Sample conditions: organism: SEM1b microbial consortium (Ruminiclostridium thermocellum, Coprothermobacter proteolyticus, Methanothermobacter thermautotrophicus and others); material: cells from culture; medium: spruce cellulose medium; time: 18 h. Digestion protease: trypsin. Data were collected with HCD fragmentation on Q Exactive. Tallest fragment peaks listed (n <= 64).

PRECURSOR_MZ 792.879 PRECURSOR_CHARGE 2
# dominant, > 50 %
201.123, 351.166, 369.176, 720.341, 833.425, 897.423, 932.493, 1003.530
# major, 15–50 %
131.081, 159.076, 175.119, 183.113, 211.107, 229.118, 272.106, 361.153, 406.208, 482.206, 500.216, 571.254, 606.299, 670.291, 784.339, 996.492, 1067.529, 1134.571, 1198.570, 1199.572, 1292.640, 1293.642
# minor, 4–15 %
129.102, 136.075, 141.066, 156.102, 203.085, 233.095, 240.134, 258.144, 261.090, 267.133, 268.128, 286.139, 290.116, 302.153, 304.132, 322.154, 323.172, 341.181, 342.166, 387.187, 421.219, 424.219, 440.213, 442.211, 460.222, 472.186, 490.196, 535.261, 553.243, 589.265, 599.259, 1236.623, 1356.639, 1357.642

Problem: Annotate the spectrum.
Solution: 175.119 [y1 +R], 322.154 [y2 +M[Oxidation]], 599.259 [y4 +NY], 670.291 [y5 +A], 784.339 [y6 +N], 897.423 [y7 +L], 996.492 [y8 +V], 1067.529 [y9 +A], 1198.570 [y10 +M], 1356.639 [y12 +GT], 229.118 [b2 +EV], 286.139 [b3 +G], 387.187 [b4 +T], 589.265 [b6 +MA], 421.219 [y3-CH4SO], 535.261 [y4-CH4SO], 606.299 [y5-CH4SO], 720.341 [y6-CH4SO], 833.425 [y7-CH4SO], 932.493 [y8-CH4SO], 1003.530 [y9-CH4SO], 1134.571 [y10-CH4SO], 1292.640 [y12-CH4SO], 211.107 [b2-H2O], 268.128 [b3-H2O], 369.176 [b4-H2O], 500.216 [b5-H2O], 571.254 [b6-H2O], 201.123 [a2], 258.144 [a3], 131.081 [internal GT-CO], 141.066 [internal GT-H2O], 159.076 [internal GT], 203.085 [internal MA], 233.095 [internal TM], 272.106 [internal GTM-H2O], 290.116 [internal GTM], 302.153 [internal MAV], 304.132 [internal TMA], 361.153 [internal GTMA], 136.075 [Imm-Y], 1199.572 [y10 isotope], 1293.642 [y12-CH4SO isotope], 1357.642 [y12 isotope]

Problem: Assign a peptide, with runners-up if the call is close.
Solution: EVGTMAVLNANYM[Oxidation]R (firm, 99%)

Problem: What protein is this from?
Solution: Probable glycine dehydrogenase (decarboxylating) subunit 2 (gcvPB, B5Y9D3, Coprothermobacter proteolyticus), residues 347 to 360.

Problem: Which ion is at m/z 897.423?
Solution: Ion: y7. m/z: 897.423. Corresponds to the last 7 residues (LNANYMR), charge 1+.

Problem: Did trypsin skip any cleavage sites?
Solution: None were missed.